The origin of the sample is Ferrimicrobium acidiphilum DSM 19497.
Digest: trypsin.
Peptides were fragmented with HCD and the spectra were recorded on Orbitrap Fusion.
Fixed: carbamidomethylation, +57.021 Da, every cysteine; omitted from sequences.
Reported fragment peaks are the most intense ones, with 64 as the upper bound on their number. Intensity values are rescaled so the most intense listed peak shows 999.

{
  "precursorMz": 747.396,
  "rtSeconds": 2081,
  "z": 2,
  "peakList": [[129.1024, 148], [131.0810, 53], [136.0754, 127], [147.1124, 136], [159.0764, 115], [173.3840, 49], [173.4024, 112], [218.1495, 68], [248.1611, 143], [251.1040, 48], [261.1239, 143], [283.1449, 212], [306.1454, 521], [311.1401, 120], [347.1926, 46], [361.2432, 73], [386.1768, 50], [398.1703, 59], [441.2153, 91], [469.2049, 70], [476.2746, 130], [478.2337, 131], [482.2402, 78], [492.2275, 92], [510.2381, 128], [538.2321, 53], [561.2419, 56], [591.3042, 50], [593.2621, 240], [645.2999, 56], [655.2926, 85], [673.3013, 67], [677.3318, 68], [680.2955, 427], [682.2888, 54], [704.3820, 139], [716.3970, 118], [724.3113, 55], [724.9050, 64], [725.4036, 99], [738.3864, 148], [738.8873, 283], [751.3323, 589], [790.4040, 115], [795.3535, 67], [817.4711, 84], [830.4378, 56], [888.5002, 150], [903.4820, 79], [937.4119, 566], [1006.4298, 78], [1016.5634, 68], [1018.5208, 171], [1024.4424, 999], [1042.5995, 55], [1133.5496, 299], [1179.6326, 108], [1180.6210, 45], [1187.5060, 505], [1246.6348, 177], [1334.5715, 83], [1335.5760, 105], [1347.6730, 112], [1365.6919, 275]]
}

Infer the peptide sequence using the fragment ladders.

The precursor m/z of 747.396 at charge 2+ translates to a neutral mass of 1492.777 Da.

The y series goes from the C-terminus, and its starting value is water plus a proton (19.018):
y1 147.1124: +128.0946 = K
y2 248.1611: +101.0487 = T
y3 361.2432: +113.0821 = L/I
y4 476.2746: +115.0314 = D
y5 591.3042: +115.0296 = D
y6 704.3820: +113.0778 = L/I
y7 817.4711: +113.0891 = L/I
y8 888.5002: +71.0291 = A
y9 1016.5634: +128.0632 = Q
y10 1179.6326: +163.0692 = Y
y12 1365.6919: +186.0593 = a gap, perhaps A + D, or E + G
From: last y ion; to: whole peptide (MH+); difference: 128.09 = K

b ladder as read from the N-terminus, with a proton (1.007) as the base:
b? 478.2337: +477.2264 = a stretch that the mass alone does not identify
b? 677.3318: +199.0981 = a gap, perhaps A + Q
b? 790.4040: +113.0722 = L/I
b? 903.4820: +113.0780 = L/I
b? 1018.5208: +115.0388 = D
b? 1133.5496: +115.0288 = D
b? 1246.6348: +113.0852 = L/I
b? 1347.6730: +101.0382 = T
Difference between MH+ less water and the last b ion: 128.10 = K

These singly charged ions give only part of the sequence: K[gap 186.0593]YQALLDDLTK. I and L are not distinguished.

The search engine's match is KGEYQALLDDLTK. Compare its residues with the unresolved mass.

GE accounts for the 186.0593 gap (calc. 186.064).
Its calculated mass is 1492.777 Da, and the precursor gives 1492.777.

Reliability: firm, 99%
Annotation:
m/z 1133.5496: b10
m/z 738.8873: precursor-NH3++
m/z 1365.6919: y12
m/z 1246.6348: b11
m/z 1018.5208: b9
m/z 888.5002: y8
m/z 129.1024: y1-H2O
m/z 738.3864: precursor-H2O++
m/z 248.1611: y2
m/z 704.3820: y6
m/z 147.1124: y1
m/z 478.2337: b4
m/z 476.2746: y4
m/z 136.0754: imm. Y
m/z 790.4040: b7
m/z 1347.6730: b12
m/z 1179.6326: y10
m/z 817.4711: y7
m/z 903.4820: b8
m/z 361.2432: y3
m/z 1016.5634: y9
m/z 677.3318: b6
m/z 591.3042: y5